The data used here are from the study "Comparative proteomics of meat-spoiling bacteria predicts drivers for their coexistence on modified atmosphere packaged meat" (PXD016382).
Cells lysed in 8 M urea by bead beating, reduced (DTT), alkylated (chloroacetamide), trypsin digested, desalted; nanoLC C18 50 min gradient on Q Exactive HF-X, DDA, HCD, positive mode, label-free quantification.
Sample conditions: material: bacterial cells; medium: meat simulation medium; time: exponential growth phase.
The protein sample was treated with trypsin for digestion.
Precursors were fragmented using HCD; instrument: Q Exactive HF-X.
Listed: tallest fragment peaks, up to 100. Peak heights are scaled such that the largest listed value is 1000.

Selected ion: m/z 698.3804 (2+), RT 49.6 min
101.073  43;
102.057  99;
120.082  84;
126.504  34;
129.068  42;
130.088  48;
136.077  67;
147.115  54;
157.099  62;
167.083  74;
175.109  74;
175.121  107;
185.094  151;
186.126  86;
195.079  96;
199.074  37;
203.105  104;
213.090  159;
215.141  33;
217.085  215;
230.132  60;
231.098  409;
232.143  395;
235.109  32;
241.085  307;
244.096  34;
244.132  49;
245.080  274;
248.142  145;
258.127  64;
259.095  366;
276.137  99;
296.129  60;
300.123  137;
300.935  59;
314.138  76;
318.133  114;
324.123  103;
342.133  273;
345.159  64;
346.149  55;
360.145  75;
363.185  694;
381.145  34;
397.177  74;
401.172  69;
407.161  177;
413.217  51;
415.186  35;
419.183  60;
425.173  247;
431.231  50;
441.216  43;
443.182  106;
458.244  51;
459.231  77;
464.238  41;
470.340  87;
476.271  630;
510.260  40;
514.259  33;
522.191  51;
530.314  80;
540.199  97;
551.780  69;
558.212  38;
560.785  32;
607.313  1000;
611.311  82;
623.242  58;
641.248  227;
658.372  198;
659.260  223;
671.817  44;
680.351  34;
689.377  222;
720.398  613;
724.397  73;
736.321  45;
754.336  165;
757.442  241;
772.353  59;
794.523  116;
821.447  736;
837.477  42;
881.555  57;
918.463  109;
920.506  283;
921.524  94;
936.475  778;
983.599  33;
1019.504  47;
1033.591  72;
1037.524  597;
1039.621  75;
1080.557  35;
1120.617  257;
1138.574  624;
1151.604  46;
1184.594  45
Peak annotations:
- 920.506: y7
- 1120.617: y9
- 757.442: y6
- 689.377: precursor-H2O++
- 658.372: y5
- 248.142: a2
- 175.121: y1
- 276.137: b2
- 120.082: immonium F
- 530.314: y4
- 459.231: b4-NH3
- 1033.591: y8
- 136.077: immonium Y
- 258.127: b2-H2O
- 345.159: b3-H2O
- 458.244: b4-H2O
- 101.073: a1
Possible peptides:
  QFSLYVQQNLR	fairly high, 90%
Modifications: none
Molecular formula: C63H98N18O18
Mass error: +11.2 ppm
Share of listed intensity explained: 14%
Precursor neutral mass: 1394.746 Da
Order not fixed by the main ion series: Q1-F2, Q8-L10
Another precursor seems to contribute: EETTDTLMIMGR, 2+, precursor 698.83. Ions: y2 232.143, b2 259.095, b3 360.145, y3 363.185, y4 476.271, y5 607.313, y6 720.398, y7 821.447, y8 936.475, y9 1037.524, y10 1138.574